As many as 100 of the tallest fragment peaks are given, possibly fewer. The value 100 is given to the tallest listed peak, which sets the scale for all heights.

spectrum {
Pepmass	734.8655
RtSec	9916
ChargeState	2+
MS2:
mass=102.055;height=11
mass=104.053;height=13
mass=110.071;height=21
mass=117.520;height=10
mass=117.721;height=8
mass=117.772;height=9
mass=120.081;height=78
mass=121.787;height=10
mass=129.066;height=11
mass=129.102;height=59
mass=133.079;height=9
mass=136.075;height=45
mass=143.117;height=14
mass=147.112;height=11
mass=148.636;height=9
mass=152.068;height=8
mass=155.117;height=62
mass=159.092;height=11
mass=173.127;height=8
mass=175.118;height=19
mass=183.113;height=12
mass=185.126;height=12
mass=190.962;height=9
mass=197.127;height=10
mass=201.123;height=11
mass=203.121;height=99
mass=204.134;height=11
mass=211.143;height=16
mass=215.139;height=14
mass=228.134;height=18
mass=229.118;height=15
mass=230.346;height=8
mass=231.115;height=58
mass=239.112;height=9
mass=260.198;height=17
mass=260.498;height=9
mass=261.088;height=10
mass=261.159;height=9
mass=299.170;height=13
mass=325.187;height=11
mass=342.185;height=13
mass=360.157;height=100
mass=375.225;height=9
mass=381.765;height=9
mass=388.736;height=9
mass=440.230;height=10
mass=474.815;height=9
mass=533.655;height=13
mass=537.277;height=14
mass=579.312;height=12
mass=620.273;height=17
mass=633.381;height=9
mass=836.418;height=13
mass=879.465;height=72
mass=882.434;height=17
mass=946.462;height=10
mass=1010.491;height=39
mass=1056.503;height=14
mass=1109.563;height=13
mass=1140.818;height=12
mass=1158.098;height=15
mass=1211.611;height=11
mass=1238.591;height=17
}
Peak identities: {"y1+": 147.112, "y2+": 260.198, "y3+": 375.225, "y7+": 879.465, "y7++": 440.230, "y8+": 1010.491, "y9+": 1109.563, "y10+": 1238.591, "b2+": 231.115, "b3+": 360.157, "y1-H2O+": 129.102, "a2+": 203.121, "int EV-CO": 201.123, "int PL": 211.143, "int EV": 229.118, "int ME": 261.088, "int MPL": 342.185, "int PLMYD": 620.273, "immonium E": 102.055, "immonium M": 104.053, "immonium Y": 136.075}
Potential peptides:
#1 VMEVMPLMYDLK 99%
Molecular formula: C66H109N13O18S3; Share of listed intensity explained: 52%; Source protein: Pyruvate dehydrogenase phosphatase regulatory subunit, mitochondrial (PDPR, Q8NCN5); Position in protein: 434-445; Organism: Homo sapiens; Observed mass: 1467.716 Da; Residues whose order the peaks leave open: V1-M2, P6-Y9

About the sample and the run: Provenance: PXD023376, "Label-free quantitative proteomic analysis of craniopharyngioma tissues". Taxonomy: Homo sapiens. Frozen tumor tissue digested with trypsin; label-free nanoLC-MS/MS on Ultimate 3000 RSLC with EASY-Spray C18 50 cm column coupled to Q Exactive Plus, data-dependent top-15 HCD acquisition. Recorded for this sample: material: tumor tissue; clinical group: papillary craniopharyngioma. For digestion, trypsin was used. MS instrument: Q Exactive Plus | fragmentation: HCD.